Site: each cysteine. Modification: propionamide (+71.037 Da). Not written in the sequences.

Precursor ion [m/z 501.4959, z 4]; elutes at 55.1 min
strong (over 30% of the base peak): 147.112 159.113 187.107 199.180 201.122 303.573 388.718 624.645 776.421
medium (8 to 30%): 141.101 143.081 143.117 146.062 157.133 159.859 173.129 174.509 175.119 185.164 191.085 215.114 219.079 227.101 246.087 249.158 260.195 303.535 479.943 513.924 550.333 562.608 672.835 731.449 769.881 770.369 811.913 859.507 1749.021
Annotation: 147.112 = y1 +K | 260.195 = y2 +L | 731.449 = y6 | 859.507 = y8 +GA | 672.835 = y13²⁺ | 769.881 = y15²⁺ +GH | 562.608 = y16³⁺ +F | 624.645 = y18³⁺ +SV | 219.079 = b2 +MS | 191.085 = a2
Proposed peptides:
  MSVFGHSM[Oxidation]GGHGALICALK (prob. 99%)
Modified residues: oxidation on M8 | Bonds covered: 9 of 18 | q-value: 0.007 | Protein match: S-formylglutathione hydrolase (ESD, Q08E20) | Location: 143-161 | Species: Bos taurus | Measured neutral mass: 2001.954 Da | Residues the ladder does not order: G5-H6, S7-H11, G12-A13, L14-A17

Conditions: The sample was obtained from Bos taurus. The sample: strain: German Holstein; material: kidney cortex and medulla; medium: total mixed ration, 15% crude protein. The peptides result from digestion with trypsin. Data were collected on Q Exactive HF.